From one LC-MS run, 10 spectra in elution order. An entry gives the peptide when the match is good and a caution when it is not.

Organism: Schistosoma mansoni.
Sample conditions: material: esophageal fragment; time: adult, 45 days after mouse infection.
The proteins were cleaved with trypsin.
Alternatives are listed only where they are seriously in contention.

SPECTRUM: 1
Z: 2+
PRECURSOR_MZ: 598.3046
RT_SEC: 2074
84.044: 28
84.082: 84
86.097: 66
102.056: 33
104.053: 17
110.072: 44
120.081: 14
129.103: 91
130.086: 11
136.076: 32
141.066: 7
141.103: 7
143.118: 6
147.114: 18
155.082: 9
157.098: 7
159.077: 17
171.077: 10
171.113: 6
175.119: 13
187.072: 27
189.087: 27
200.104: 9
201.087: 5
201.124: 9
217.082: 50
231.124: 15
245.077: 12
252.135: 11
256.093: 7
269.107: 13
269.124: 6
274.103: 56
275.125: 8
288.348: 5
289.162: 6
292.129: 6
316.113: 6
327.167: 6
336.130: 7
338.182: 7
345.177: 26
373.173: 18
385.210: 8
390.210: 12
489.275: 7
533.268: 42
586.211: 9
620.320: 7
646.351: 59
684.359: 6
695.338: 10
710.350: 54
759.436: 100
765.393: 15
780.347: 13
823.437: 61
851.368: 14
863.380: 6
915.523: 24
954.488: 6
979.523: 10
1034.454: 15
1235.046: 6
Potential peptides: {"SEGVLLSTM(ox)SR": "99%"}
Mass error: +2.7 ppm; Intensity explained: 51%; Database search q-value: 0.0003; Precursor neutral mass: 1194.595 Da
Ions assigned: y7-CH4SO+ at 759.436, immonium L/I at 86.097, y7+ at 823.437, y6-CH4SO+ at 646.351, b3+ at 274.103, y6+ at 710.350, b2+ at 217.082, y5-CH4SO+ at 533.268, immonium E at 102.056, immonium E-H2O at 84.044, a2+ at 189.087, a4+ at 345.177, y9-CH4SO+ at 915.523, b4+ at 373.173, immonium M at 104.053, y1+ at 175.119, y9+ at 979.523, b3-H2O+ at 256.093

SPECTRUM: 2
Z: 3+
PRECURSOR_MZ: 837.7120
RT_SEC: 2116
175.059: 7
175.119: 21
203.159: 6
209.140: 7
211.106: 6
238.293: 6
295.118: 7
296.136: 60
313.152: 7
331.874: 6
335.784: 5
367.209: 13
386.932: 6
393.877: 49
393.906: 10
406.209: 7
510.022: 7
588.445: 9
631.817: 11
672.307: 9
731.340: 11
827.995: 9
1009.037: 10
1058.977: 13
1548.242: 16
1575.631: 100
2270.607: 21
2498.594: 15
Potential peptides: {"TGHVNYSQC(cam)SDAVSSLTEDERR": "60%"}
Precursor neutral mass: 2510.114 Da
Ions assigned: b15-H2O+ at 1575.631, b3+ at 296.136, y1+ at 175.119, y18++ at 1058.977, y11++ at 631.817, b6+ at 672.307

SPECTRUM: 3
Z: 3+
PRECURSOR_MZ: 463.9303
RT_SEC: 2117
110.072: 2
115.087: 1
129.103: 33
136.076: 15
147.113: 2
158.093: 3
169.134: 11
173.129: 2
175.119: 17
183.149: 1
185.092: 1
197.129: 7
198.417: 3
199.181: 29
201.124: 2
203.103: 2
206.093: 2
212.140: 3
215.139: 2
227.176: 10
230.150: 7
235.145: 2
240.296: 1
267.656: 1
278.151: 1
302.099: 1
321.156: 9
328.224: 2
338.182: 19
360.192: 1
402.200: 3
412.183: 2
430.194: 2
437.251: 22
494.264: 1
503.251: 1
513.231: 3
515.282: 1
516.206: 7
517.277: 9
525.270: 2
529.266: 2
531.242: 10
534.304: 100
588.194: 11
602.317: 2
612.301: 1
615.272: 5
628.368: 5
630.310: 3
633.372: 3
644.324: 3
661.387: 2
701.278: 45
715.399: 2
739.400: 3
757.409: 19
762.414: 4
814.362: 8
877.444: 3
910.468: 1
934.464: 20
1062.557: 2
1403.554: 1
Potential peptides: {"ILTKGDEVPVYR": "99%"}
Mass error: +1.9 ppm; Intensity explained: 66%; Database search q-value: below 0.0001; Precursor neutral mass: 1388.769 Da
Ions assigned: y4+ at 534.304, a2+ at 199.181, y3+ at 437.251, y8+ at 934.464, b7+ at 757.409, y2+ at 338.182, y1+ at 175.119, immonium Y at 136.076, int(VP-CO) at 169.134, b2+ at 227.176, y2-NH3+ at 321.156, y4-NH3+ at 517.277, int(TK) at 230.150, int(VP) at 197.129, b6+ at 628.368, y6+ at 762.414, int(TKGD) at 402.200, y1-NH3+ at 158.093, b7-H2O+ at 739.400, y5+ at 633.372, int(TK-H2O) at 212.140, y7+ at 877.444, b3+ at 328.224, int(LT) at 215.139, y9+ at 1062.557, int(KGDE) at 430.194, int(GDE) at 302.099, y4++ at 267.656, int(PVY) at 360.192

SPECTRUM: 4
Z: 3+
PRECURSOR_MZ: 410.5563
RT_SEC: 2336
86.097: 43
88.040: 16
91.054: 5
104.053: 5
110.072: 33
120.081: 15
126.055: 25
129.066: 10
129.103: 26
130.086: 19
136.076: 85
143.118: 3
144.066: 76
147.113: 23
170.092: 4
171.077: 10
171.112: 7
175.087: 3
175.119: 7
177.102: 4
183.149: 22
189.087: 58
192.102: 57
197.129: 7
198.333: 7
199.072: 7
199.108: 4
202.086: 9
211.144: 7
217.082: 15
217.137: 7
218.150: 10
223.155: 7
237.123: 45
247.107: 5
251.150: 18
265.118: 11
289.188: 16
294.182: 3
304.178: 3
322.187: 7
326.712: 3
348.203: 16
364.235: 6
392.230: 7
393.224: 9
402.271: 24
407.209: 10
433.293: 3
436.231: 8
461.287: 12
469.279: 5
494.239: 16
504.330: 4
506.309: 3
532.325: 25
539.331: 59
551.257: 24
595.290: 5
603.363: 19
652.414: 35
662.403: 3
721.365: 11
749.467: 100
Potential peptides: {"DTYTPLHLAAK": "99%"}
Mass error: +1.5 ppm; Intensity explained: 69%; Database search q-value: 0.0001; Precursor neutral mass: 1228.647 Da
Ions assigned: y7+ at 749.467, immonium Y at 136.076, y5+ at 539.331, a2+ at 189.087, int(TY-CO) at 237.123, immonium L/I at 86.097, y6+ at 652.414, immonium H at 110.072, y1-H2O+ at 129.103, int(PLHLA) at 532.325, y4+ at 402.271, y1+ at 147.113, int(PL-CO) at 183.149, y1-NH3+ at 130.086, int(PLHLAA) at 603.363, int(LH) at 251.150, y3+ at 289.188, int(PLH) at 348.203, a1+ at 88.040, b2+ at 217.082, int(PLHL) at 461.287, int(TY) at 265.118, y2+ at 218.150, int(HLAA) at 393.224, b2-H2O+ at 199.072, int(HLA) at 322.187, int(PL) at 211.144, int(LH-CO) at 223.155, int(TP-CO) at 171.112, int(LHL) at 364.235, int(TY-H2O) at 247.107, int(TP) at 199.108, y6++ at 326.712

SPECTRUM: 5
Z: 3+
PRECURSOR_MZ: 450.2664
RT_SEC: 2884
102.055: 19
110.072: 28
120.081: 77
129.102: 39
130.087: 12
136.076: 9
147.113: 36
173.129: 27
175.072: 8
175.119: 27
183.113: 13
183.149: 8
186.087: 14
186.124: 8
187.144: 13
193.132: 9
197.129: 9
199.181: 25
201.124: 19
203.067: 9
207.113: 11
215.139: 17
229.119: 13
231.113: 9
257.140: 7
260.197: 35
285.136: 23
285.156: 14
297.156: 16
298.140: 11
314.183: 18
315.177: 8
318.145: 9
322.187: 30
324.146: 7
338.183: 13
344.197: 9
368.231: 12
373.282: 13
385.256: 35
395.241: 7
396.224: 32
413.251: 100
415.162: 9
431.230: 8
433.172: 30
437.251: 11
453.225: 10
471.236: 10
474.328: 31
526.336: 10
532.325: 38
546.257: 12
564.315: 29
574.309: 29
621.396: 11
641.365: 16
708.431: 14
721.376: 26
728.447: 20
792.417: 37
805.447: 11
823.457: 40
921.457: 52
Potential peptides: {"KGQVIDSFTIIK": "99%"}
Mass error: +0.9 ppm; Intensity explained: 45%; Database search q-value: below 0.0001; Precursor neutral mass: 1347.777 Da
Ions assigned: b4+ at 413.251, immonium F at 120.081, y7+ at 823.457, y1-H2O+ at 129.102, y1+ at 147.113, y2+ at 260.197, a4+ at 385.256, b4-NH3+ at 396.224, y4+ at 474.328, b3+ at 314.183, b3-NH3+ at 297.156, b6+ at 641.365, y6+ at 708.431, int(GQV) at 285.156, y3+ at 373.282, y3++ at 187.144, y1-NH3+ at 130.087, y5+ at 621.396, y7-H2O+ at 805.447, b5+ at 526.336, b2+ at 186.124, b4-H2O+ at 395.241

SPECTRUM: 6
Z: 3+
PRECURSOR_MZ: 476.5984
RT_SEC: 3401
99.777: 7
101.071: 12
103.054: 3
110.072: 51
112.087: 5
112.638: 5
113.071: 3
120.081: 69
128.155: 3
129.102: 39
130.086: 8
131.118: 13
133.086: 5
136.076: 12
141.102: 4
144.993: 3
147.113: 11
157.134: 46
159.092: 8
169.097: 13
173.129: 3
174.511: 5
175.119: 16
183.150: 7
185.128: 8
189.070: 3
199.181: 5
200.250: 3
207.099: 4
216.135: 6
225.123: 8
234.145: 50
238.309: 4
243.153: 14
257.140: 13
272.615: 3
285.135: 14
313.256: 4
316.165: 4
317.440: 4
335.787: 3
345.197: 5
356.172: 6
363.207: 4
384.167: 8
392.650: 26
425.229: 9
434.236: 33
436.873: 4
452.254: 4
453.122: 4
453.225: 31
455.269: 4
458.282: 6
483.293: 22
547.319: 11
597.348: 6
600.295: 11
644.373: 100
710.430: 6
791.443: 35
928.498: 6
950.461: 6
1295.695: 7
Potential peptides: {"ALPAFHFPLGTTR": "99%"}
Mass error: +0.9 ppm; Intensity explained: 56%; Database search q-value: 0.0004; Precursor neutral mass: 1426.773 Da
Ions assigned: y6+ at 644.373, immonium F at 120.081, immonium H at 110.072, a2+ at 157.134, y7+ at 791.443, y4+ at 434.236, int(PAFH) at 453.225, y1+ at 175.119, int(FH) at 285.135, int(PA) at 169.097, int(FH-CO) at 257.140, int(PAFHF) at 600.295, y5+ at 547.319, b2+ at 185.128, y8+ at 928.498, int(AFH) at 356.172, immonium R-NH3 at 112.087, int(PAF) at 316.165, int(PA-CO) at 141.102

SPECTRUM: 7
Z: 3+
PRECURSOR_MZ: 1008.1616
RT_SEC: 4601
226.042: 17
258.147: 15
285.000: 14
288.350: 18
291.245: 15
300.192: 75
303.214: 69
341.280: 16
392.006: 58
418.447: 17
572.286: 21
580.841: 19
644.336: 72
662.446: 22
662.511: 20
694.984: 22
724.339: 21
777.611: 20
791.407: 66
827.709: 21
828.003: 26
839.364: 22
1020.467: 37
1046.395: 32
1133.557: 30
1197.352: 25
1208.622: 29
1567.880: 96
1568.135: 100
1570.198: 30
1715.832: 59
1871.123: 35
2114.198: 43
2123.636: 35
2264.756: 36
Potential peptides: {"SVILNLYTC(cam)DQPVAEWLNDFPEDKR": "90%"}
Mass error: +2.9 ppm; Intensity explained: 33%; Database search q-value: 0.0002; Precursor neutral mass: 3021.463 Da
Ions assigned: b3+ at 300.192, y5+ at 644.336, y2+ at 303.214, y6+ at 791.407, y14+ at 1715.832, y8+ at 1020.467, y9+ at 1133.557

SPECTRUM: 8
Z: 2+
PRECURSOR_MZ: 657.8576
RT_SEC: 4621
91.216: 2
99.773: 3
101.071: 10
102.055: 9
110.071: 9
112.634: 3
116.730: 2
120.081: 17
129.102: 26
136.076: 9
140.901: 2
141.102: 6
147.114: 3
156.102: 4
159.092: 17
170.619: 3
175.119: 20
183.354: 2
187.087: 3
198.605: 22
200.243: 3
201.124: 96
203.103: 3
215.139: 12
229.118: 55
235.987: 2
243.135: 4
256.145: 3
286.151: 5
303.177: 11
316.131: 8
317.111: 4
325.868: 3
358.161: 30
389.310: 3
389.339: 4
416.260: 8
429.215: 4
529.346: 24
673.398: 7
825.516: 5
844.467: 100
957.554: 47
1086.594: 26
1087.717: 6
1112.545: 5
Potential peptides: {"DIELWELIQR": "99%"}
Mass error: +2.0 ppm; Intensity explained: 75%; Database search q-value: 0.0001; Precursor neutral mass: 1313.701 Da
Ions assigned: y6+ at 844.467, a2+ at 201.124, b2+ at 229.118, y7+ at 957.554, b3+ at 358.161, y8+ at 1086.594, y4+ at 529.346, y1+ at 175.119, immonium W at 159.092, int(IE-CO) at 215.139, y2+ at 303.177, immonium Q at 101.071, immonium E at 102.055, int(WE) at 316.131, y3+ at 416.260, y2-NH3+ at 286.151, int(ELW) at 429.215, int(IE) at 243.135

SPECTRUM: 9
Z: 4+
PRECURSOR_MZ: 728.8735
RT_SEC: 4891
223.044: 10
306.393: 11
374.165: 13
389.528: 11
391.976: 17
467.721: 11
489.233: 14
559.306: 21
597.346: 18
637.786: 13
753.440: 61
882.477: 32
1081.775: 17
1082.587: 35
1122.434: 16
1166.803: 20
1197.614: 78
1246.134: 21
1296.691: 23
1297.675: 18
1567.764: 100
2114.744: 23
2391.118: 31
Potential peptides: {"YKVYPLYDFAC(cam)PVVDSIEGVTHALR": "90%"}
Mass error: +2.4 ppm; Intensity explained: 42%; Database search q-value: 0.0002; Precursor neutral mass: 2911.465 Da
Ions assigned: y11+ at 1197.614, y7+ at 753.440, y10+ at 1082.587, y8+ at 882.477, y12+ at 1296.691, y5+ at 597.346, int(PLYD) at 489.233

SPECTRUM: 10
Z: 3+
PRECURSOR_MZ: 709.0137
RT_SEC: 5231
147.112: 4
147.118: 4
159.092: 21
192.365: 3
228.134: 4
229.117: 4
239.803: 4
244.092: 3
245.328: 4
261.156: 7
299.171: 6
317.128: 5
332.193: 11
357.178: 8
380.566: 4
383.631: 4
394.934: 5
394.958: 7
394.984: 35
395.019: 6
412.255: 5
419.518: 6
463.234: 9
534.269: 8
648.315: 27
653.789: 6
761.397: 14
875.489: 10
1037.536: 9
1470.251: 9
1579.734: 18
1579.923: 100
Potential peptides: {"IDQLDETWSYLINAMANK": "99%"}
Mass error: -0.2 ppm; Intensity explained: 37%; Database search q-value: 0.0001; Precursor neutral mass: 2124.019 Da
Ions assigned: y6+ at 648.315, immonium W at 159.092, y7+ at 761.397, y3+ at 332.193, y9+ at 1037.536, y4+ at 463.234, y5+ at 534.269, b3+ at 357.178, y2+ at 261.156, int(INA) at 299.171, int(LINA) at 412.255, int(NAM) at 317.128, y1+ at 147.112, b2+ at 229.117